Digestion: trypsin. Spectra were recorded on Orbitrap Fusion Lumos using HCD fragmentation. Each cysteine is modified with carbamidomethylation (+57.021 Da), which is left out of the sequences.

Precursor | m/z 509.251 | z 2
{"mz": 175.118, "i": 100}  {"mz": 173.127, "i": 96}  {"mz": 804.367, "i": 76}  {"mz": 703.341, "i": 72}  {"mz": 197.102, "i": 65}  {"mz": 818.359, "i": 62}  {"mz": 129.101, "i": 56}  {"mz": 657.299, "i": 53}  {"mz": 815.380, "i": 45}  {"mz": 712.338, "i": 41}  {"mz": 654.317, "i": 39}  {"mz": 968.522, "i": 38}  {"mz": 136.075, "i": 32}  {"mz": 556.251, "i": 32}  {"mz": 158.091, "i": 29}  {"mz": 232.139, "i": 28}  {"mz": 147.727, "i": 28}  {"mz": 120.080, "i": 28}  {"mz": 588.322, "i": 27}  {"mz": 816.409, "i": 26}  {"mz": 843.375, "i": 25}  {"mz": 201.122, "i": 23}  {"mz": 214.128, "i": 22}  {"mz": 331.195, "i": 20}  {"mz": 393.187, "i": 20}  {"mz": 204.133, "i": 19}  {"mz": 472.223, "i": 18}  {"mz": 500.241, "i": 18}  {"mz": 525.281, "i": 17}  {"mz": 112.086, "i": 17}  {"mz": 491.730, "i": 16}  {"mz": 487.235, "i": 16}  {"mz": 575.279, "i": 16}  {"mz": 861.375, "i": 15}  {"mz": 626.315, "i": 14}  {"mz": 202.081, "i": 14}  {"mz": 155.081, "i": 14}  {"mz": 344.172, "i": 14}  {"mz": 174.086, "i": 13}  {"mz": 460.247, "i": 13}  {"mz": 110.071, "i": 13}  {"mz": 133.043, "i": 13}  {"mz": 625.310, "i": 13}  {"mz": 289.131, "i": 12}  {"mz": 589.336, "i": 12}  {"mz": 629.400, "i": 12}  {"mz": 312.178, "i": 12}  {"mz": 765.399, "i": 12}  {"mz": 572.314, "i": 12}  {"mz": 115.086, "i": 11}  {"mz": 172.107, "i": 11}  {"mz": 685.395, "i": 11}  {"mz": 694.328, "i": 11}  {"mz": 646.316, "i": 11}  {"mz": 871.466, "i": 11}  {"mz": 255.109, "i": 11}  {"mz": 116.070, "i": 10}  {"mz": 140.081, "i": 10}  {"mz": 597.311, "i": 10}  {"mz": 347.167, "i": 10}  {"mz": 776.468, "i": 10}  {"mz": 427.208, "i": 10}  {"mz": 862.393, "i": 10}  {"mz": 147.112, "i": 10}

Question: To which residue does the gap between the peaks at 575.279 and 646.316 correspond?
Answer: The interval measures 71.037 and matches alanine (A), residue mass 71.037.

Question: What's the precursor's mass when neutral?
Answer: Computed: 1016.487 Da. Method: (m/z − 1.00728) × 2.

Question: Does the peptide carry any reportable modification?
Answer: No, nothing to report.

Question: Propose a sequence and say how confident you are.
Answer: {"SLNGADLDGR": 0.99}

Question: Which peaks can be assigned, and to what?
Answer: 112.086 immonium R-NH3 | 158.091 y(1)-NH3 | 173.127 a(2) | 175.118 y(1) | 201.122 b(2) | 214.128 y(2)-H2O | 232.139 y(2) | 347.167 y(3) | 460.247 y(4) | 500.241 parent-H2O^2+ | 575.279 y(5) | 646.316 y(6) | 654.317 b(7)-NH3 | 703.341 y(7) | 815.380 a(9) | 843.375 b(9)

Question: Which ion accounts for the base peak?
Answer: m/z 175.118 is due to y(1), that is, the last residue (R), charge 1+.

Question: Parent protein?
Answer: 29 kDa ribonucleoprotein, chloroplastic (CP29A, Q43349), residues 317 to 326; the same sequence is also encoded elsewhere (other genes: 2).